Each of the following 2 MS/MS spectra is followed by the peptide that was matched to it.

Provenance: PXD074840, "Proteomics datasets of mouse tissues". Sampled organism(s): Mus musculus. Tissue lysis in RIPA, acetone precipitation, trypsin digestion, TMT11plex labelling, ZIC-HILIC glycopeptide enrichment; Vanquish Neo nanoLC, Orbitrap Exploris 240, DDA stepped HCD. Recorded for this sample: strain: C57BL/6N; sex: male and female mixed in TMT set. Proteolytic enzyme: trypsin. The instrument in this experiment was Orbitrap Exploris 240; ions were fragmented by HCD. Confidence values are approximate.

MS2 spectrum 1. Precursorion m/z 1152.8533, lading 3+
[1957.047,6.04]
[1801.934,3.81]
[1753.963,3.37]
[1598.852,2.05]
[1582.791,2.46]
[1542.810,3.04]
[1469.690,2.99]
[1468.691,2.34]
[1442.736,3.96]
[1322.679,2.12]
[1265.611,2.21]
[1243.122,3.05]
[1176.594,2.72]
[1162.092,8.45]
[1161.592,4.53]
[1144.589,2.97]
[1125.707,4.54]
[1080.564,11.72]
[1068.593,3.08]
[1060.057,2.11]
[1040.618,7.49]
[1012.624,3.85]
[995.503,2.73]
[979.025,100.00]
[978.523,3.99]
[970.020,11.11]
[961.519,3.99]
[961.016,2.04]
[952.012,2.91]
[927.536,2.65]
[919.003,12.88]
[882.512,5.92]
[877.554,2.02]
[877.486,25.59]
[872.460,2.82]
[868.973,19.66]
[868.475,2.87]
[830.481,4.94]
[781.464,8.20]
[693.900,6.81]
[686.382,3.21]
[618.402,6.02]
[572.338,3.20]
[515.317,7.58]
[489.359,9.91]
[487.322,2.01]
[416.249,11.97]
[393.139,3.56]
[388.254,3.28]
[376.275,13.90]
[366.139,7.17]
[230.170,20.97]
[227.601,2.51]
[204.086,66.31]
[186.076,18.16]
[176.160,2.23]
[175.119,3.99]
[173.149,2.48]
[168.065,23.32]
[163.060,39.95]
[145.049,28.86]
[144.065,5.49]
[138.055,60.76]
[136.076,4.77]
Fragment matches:
376.275 y1 +K(tmt)
489.359 y2 +L
618.402 y3 +E
781.464 y4 +Y
882.512 y5 +T
1068.593 y6 +W
416.249 b1 +(tmt)-W
515.317 b2 +V
572.338 b3 +G
686.382 b4 +N
872.460 b5 +W
1265.611 b8 +TYE
388.254 a1
487.322 a2
138.055 oxonium HexNAc fragment
144.065 oxonium HexNAc fragment
168.065 oxonium HexNAc-2H2O
186.076 oxonium HexNAc-H2O
204.086 oxonium HexNAc
366.139 oxonium HexHexNAc
877.486 Y0++
979.025 Y1++
1080.564 Y2++
1161.592 Y3++
1753.963 Y0
1957.047 Y1
136.076 imm Y
230.170 whole tag
1162.092 Y3++ isotope
Top hit: (tmt)-WVGN(HexNAc2Hex8)WTYELK(tmt)
Est. probability: 0.90
Chemical formula: C143[13C]8H232N18[15N]2O70; Bond coverage: 9 of 9

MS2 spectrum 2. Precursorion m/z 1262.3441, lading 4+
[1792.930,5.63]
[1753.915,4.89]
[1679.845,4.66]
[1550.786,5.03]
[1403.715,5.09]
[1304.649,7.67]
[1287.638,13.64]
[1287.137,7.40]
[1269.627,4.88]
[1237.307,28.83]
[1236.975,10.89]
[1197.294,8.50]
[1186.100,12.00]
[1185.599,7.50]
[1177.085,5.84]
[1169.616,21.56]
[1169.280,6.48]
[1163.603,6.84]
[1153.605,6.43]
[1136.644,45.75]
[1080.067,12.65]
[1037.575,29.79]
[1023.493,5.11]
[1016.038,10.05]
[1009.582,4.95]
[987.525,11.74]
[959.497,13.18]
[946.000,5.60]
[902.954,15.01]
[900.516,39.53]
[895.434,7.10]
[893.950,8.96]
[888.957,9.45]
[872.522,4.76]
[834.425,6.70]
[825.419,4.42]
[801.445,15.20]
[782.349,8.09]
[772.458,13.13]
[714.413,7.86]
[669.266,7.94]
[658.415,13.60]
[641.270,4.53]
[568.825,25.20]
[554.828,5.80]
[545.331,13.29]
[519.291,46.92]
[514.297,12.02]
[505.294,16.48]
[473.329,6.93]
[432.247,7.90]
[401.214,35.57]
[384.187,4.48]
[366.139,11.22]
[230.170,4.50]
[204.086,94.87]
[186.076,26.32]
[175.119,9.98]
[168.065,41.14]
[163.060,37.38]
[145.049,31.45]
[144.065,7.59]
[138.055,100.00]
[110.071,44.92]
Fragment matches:
175.119 y1 +R
401.214 y3 +PE
514.297 y4 +L
714.413 y6 +SL
801.445 y7 +S
987.525 y8 +W
1185.599 y20++
432.247 b2 +(tmt)-AM
545.331 b3 +L
658.415 b4 +L
772.458 b5 +N
900.516 b6 +Q
1037.575 b7 +H
519.291 b7++
1136.644 b8 +V
568.825 b8++
834.425 b13++
902.954 b14++ +H
959.497 b15++ +L
1016.038 b16++ +L
1080.067 b17++ +Q
1153.605 b18++ +F
384.187 y3-NH3
1177.085 y20-NH3++
825.419 b13-H2O++
893.950 b14-H2O++
872.522 a6
1009.582 a7
138.055 oxonium HexNAc fragment
144.065 oxonium HexNAc fragment
168.065 oxonium HexNAc-2H2O
186.076 oxonium HexNAc-H2O
204.086 oxonium HexNAc
366.139 oxonium HexHexNAc
1169.280 Y0+++
1236.975 Y1+++
669.266 internal PMESSH
110.071 imm H
230.170 whole tag
1169.616 Y0+++ isotope
1186.100 y20++ isotope
1237.307 Y1+++ isotope
Top hit: (tmt)-AMLLNQHVPMESSHLLQFVN(HexNAc2Hex7)WSSLLPER
Est. probability: 0.90
Chemical formula: C213[13C]4H346N43[15N]O88S2; Bond coverage: 19 of 27